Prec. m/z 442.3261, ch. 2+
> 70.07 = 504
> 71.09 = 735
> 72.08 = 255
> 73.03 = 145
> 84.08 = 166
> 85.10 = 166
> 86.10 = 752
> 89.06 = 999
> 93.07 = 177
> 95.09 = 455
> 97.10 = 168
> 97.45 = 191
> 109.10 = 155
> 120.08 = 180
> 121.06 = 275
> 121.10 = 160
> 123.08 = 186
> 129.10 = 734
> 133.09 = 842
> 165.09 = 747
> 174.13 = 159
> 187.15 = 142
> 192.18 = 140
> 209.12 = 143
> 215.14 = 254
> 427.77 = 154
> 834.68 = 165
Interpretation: KIRLLLK, 0.20; KLRLLIK, 0.20; KIRLILK, 0.20
The I/L forms fit the peaks equally well.
Assignments (first sequence): 129.10 = y1-H2O, 84.08 = immonium K-NH3, 86.10 = immonium L/I

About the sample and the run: Digestion protease: trypsin.